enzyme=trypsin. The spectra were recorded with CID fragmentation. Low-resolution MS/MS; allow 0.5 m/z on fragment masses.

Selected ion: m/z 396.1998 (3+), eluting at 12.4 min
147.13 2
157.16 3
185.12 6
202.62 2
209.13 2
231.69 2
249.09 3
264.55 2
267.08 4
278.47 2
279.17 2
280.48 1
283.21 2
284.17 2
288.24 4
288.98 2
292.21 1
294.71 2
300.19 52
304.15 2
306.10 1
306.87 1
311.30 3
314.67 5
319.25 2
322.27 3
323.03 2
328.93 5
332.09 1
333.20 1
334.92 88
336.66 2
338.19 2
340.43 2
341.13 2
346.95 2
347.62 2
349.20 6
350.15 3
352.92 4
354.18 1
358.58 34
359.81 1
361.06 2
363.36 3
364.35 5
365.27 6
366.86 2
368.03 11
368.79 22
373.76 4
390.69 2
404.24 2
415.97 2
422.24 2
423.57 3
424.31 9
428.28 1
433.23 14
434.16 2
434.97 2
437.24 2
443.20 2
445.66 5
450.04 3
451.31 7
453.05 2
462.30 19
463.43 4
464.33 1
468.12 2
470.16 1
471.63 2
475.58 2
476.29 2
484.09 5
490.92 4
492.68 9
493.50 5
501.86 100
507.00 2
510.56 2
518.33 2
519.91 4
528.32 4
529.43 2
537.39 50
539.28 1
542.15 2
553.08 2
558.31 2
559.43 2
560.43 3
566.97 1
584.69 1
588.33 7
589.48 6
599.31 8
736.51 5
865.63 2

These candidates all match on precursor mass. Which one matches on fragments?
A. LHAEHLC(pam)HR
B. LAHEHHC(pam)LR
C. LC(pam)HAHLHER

B

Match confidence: probable
Interpreted peaks: [(501.86, "y7^2+"), (334.92, "y7^3+"), (300.19, "y4^2+"), (537.39, "y8^2+"), (358.58, "y8^3+"), (368.79, "y5^2+"), (462.30, "y3"), (433.23, "y6^2+ or b4-H2O"), (424.31, "y6-H2O^2+"), (492.68, "y7-H2O^2+"), (599.31, "y4"), (588.33, "b5"), (451.31, "b4"), (185.12, "b2"), (736.51, "y5"), (288.24, "y2"), (463.43, "y3 M+1"), (363.36, "b6^2+"), (322.27, "b3"), (294.71, "b5^2+")]